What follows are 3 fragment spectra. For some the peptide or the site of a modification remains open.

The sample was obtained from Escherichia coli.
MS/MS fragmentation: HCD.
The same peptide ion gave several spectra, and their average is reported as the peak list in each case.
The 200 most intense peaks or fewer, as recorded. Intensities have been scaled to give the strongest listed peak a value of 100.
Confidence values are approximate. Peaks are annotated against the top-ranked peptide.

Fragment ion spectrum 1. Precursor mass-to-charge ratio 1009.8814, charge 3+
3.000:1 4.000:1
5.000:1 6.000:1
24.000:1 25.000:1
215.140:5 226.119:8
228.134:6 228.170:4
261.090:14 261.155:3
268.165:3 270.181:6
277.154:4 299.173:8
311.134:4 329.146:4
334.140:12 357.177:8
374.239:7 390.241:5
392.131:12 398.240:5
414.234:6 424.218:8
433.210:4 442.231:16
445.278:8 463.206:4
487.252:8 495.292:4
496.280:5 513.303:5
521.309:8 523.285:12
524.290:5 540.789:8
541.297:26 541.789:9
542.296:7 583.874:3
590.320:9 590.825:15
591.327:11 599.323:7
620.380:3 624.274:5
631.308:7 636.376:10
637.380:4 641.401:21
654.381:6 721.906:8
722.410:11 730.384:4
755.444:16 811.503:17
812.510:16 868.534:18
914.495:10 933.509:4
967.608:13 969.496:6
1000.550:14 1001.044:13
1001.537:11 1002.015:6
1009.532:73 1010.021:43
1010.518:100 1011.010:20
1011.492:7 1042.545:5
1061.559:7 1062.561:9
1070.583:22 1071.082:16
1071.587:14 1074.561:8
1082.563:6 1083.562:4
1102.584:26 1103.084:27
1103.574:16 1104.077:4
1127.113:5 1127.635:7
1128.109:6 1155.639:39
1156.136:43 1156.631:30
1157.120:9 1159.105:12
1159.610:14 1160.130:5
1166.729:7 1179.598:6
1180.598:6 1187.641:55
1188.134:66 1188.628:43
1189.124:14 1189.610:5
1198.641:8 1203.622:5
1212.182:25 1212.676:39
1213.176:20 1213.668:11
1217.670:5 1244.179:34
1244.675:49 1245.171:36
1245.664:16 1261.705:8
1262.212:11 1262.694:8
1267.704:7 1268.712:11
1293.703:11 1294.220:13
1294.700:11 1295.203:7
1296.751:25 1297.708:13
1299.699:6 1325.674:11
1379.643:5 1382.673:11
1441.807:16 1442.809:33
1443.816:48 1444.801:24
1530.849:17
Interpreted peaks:
1166.729,y10
583.874,y10²⁺
1000.550,y18²⁺
1102.584,y20²⁺
1159.105,y21²⁺
1187.641,y22²⁺
1244.179,y23²⁺
1293.703,y24²⁺
329.146,b4
442.231,b5
541.297,b6
654.381,b7
1070.583,y20-CH4SO²⁺
1127.113,y21-CH4SO²⁺
1155.639,y22-CH4SO²⁺
1212.182,y23-CH4SO²⁺
1261.705,y24-CH4SO²⁺
311.134,b4-H2O
424.218,b5-H2O
523.285,b6-H2O
636.376,b7-H2O
414.234,a5
513.303,a6
228.134,GLG internal
270.181,VIG internal
357.177,DQL internal
524.290,b6-H2O M+1
542.296,b6 M+1
637.380,b7-H2O M+1
1001.044,y18²⁺ M+1
1001.537,y18²⁺ M+2
1071.082,y20-CH4SO²⁺ M+1
1071.587,y20-CH4SO²⁺ M+2
1103.084,y20²⁺ M+1
1103.574,y20²⁺ M+2
1104.077,y20²⁺ M+3
1156.136,y22-CH4SO²⁺ M+1
1156.631,y22-CH4SO²⁺ M+2
1157.120,y22-CH4SO²⁺ M+3
1159.610,y21²⁺ M+1
1160.130,y21²⁺ M+2
1188.134,y22²⁺ M+1
1188.628,y22²⁺ M+2
1189.124,y22²⁺ M+3
1212.676,y23-CH4SO²⁺ M+1
1213.176,y23-CH4SO²⁺ M+2
1213.668,y23-CH4SO²⁺ M+3
1244.675,y23²⁺ M+1
1245.171,y23²⁺ M+2
1245.664,y23²⁺ M+3
1262.212,y24-CH4SO²⁺ M+1
1262.694,y24-CH4SO²⁺ M+2
1294.220,y24²⁺ M+1
Proposed sequence: SGSPLVIGLGM(+15.99)GENFIASDQLALLPVTRR - 0.90
Cleavages seen: 8 of 28

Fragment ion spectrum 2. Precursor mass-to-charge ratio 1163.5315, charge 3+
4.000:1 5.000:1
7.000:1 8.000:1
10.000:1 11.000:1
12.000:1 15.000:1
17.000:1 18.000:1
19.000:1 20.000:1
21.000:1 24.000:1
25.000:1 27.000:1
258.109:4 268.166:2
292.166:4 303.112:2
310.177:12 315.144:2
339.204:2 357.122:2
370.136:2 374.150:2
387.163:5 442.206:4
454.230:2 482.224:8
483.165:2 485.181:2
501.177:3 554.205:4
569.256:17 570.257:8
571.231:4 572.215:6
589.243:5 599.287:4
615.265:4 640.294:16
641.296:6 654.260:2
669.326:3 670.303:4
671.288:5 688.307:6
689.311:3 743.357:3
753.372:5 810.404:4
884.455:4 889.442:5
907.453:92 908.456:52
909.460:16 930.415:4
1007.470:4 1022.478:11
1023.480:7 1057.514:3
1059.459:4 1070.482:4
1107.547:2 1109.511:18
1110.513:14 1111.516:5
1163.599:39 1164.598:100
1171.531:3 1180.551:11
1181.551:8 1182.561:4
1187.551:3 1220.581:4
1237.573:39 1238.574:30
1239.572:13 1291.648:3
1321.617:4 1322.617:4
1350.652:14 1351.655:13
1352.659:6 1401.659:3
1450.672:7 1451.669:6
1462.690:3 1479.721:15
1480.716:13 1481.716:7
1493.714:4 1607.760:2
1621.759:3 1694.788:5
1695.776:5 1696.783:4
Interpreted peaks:
310.177,y2
482.224,y4
569.256,y5
640.294,y6
753.372,y7
810.404,y8
907.453,y9
454.230,y9²⁺
1022.478,y10
1109.511,y11
1180.551,y12
1237.573,y13
1350.652,y14
1450.672,y27²⁺
387.163,b4
589.243,b6
688.307,b7
1694.788,b16
292.166,y2-H2O
889.442,y9-H2O
1462.690,y15-NH3
370.136,b4-NH3
501.177,b5-NH3
571.231,b6-H2O
572.215,b6-NH3
670.303,b7-H2O
671.288,b7-NH3
268.166,PGL internal
303.112,GNM internal
339.204,PGLA internal
374.150,GNMA internal
615.265,PLSDSD internal
570.257,y5 M+1
641.296,y6 M+1
689.311,b7 M+1
908.456,y9 M+1
909.460,y9 M+2
1023.480,y10 M+1
1110.513,y11 M+1
1111.516,y11 M+2
1181.551,y12 M+1
1182.561,y12 M+2
1238.574,y13 M+1
1239.572,y13 M+2
1351.655,y14 M+1
1352.659,y14 M+2
1695.776,b16 M+1
1696.783,b16 M+2
Proposed sequence: SQGNMAVTYKPLSDSDWQ(+0.98)ELGASDPGLASGDYK - 0.75; SQGN(+0.98)MAVTYKPLSDSDWQELGASDPGLASGDYK - 0.25
Positional isomers that this scan does not fully resolve.

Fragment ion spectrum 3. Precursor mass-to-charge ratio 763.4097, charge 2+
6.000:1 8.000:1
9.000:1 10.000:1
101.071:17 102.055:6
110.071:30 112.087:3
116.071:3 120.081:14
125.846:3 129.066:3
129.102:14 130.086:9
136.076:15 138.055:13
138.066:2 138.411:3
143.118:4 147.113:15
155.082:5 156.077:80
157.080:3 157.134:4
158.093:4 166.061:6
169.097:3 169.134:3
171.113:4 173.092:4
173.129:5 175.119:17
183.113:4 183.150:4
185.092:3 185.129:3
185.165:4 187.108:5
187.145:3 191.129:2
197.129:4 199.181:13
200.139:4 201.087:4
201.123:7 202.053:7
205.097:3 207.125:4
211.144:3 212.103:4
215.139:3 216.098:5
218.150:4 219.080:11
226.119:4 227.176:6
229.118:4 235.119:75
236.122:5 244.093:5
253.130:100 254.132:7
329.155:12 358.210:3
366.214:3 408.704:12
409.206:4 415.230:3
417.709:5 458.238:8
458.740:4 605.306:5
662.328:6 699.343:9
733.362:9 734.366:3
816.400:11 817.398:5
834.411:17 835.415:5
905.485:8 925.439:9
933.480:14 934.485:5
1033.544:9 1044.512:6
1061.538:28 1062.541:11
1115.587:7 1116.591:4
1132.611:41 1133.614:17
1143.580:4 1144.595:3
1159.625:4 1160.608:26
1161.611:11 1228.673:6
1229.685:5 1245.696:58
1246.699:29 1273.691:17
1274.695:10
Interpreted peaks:
156.077,y1
253.130,y2
366.214,y3
329.155,b3
605.306,b5
662.328,b6
733.362,b7
834.411,b8
417.709,b8²⁺
933.480,b9
1061.538,b10
1160.608,b11
1273.691,b12
138.066,y1-H2O
235.119,y2-H2O
816.400,b8-H2O
408.704,b8-H2O²⁺
458.238,b9-H2O²⁺
1044.512,b10-NH3
1143.580,b11-NH3
905.485,a9
1033.544,a10
1132.611,a11
1245.696,a12
129.066,GA internal
143.118,LG-CO internal
155.082,AT-H2O internal
171.113,LG internal
173.092,AT internal
173.129,TV-CO internal
183.113,TV-H2O internal
183.150,IP-CO internal
201.123,TV internal
211.144,IP internal
101.071,immonium Q
110.071,immonium H
112.087,immonium R-NH3
136.076,immonium Y
157.080,y1 M+1
236.122,y2-H2O M+1
254.132,y2 M+1
409.206,b8-H2O²⁺ M+1
458.740,b9-H2O²⁺ M+1
734.366,b7 M+1
817.398,b8-H2O M+1
835.415,b8 M+1
934.485,b9 M+1
1062.541,b10 M+1
1133.614,a11 M+1
1144.595,b11-NH3 M+1
1161.611,b11 M+1
1246.699,a12 M+1
1274.695,b12 M+1
Proposed sequence: RGDYLGATVQVIPH - 0.99
Cleavages seen: 10 of 13